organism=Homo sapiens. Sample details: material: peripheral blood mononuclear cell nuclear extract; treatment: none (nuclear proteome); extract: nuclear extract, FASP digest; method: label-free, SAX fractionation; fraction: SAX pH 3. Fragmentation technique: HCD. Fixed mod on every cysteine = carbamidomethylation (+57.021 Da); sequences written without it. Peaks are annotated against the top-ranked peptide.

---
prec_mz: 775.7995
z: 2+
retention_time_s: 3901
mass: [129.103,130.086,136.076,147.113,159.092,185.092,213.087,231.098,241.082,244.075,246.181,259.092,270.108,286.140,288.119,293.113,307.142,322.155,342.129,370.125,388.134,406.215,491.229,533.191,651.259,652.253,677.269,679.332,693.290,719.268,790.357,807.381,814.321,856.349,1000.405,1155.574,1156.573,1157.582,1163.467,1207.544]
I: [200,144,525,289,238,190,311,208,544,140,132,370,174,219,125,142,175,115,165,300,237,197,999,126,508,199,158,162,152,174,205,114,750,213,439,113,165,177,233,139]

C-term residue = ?
K (lysine).

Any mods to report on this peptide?
Nope.

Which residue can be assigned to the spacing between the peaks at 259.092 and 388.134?
Subtraction gives 129.042, which matches the residue mass of glutamate (E) (129.043).

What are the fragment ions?
147.113 [y1 +K], 307.142 [y2 +C], 491.229 [y4 +PS], 651.259 [y5 +C], 814.321 [y6 +Y], 1000.405 [y7 +W], 1163.467 [y8 +Y], 259.092 [b2 +EE], 388.134 [b3 +E], 129.103 [y1-H2O], 130.086 [y1-NH3], 241.082 [b2-H2O], 370.125 [b3-H2O], 533.191 [b4-H2O], 719.268 [b5-H2O], 231.098 [a2], 185.092 [internal PS], 293.113 [internal EY], 136.076 [Imm-Y], 159.092 [Imm-W]

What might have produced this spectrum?
EEEYWYCPSCK
ID confidence: high